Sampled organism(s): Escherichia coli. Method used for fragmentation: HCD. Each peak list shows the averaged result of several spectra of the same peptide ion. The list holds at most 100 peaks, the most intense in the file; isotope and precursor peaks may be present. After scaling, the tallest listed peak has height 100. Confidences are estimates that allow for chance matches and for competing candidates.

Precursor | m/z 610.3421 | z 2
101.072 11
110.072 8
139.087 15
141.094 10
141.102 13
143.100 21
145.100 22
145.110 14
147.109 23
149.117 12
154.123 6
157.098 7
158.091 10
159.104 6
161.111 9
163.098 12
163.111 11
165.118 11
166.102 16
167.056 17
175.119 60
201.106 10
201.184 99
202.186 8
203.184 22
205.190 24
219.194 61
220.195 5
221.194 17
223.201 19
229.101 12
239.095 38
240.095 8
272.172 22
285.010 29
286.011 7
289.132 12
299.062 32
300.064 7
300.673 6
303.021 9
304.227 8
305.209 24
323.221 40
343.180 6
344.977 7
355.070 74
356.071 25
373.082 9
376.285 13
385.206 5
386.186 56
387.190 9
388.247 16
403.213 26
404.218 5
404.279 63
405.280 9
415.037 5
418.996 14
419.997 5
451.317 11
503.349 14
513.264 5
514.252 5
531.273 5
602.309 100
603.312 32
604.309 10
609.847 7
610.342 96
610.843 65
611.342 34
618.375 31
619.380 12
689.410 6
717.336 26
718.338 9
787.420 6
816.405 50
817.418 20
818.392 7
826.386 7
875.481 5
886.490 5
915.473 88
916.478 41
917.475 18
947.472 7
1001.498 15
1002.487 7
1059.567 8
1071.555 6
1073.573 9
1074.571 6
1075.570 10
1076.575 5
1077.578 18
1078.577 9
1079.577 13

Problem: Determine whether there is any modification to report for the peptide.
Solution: Yes. Present: an iTRAQ 8-plex tag on the N-terminus.

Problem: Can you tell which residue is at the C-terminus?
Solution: The residue is arginine (R).

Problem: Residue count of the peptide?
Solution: It contains 8 residues.

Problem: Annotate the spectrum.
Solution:
Q immonium: 101.072
y1-NH3+: 158.091
y1+: 175.119
y2-NH3+: 289.132
tag ion: 305.209
a1+: 376.285
y3-H2O+: 385.206
y3-NH3+: 386.186
y3-NH3+ isotope: 387.190
y3+: 403.213
y3+ isotope: 404.218
b1+: 404.279
b1+ isotope: 405.280
b2+: 503.349
y4-H2O+: 513.264
y4+: 531.273
y5+: 602.309
y5+ isotope: 603.312
y5+ 2nd isotope: 604.309
precursor++: 610.342
precursor++ isotope: 610.843
precursor++ 2nd isotope: 611.342
b3+: 618.375
b3+ isotope: 619.380
b4+: 689.410
y6+: 717.336
y6+ isotope: 718.338
y7+: 816.405
y7+ isotope: 817.418

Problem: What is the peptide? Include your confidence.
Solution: (itraq8)-VVDAQPMR, 99%

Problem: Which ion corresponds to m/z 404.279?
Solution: What appears at m/z 404.279 is b1+, namely the first residue (V), charge 1+.

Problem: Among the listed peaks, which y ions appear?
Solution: y1, y3, y4, y5, y6 and y7.